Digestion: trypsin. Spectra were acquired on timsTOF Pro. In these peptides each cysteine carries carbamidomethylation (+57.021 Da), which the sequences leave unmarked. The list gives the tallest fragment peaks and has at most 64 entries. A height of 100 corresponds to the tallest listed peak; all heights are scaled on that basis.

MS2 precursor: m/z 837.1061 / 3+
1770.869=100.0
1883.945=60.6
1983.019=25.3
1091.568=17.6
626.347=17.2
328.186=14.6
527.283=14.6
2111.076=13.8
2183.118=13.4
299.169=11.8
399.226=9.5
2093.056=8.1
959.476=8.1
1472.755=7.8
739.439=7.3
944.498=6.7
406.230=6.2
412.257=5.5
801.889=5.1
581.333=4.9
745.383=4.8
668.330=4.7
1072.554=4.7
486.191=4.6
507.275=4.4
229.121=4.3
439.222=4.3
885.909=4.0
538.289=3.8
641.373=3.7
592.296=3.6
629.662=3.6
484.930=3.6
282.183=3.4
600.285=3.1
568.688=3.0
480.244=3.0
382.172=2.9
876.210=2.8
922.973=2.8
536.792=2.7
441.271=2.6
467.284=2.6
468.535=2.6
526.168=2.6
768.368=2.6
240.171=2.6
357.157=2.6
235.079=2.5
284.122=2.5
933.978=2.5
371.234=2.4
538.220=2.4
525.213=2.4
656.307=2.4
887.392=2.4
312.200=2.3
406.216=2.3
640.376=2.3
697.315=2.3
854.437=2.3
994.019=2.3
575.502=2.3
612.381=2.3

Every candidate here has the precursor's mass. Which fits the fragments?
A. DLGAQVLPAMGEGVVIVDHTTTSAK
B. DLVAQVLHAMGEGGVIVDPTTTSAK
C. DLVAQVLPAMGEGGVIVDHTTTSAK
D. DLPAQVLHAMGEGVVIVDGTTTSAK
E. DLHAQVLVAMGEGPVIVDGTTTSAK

Answer: C

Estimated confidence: 99%
Matched peaks: b2 at 229.12 | int(LPA) at 282.18 | int(VAQ) at 299.17 | b3 at 328.19 | int(PAMG) at 357.16 | b4 at 399.23 | y4 at 406.23 | int(LVAQ) at 412.26 | y9++ at 480.24 | y5 at 507.28 | b5 at 527.28 | y10++ at 536.79 | b6 at 626.35 | b7 at 739.44 | y7 at 745.38 | y16++ at 801.89 | y19-NH3++ at 933.98 | y9 at 959.48 | y10 at 1072.55 | y22++ at 1091.57 | y18 at 1770.87 | y19 at 1883.95 | y20 at 1983.02 | y21-H2O at 2093.06 | y21 at 2111.08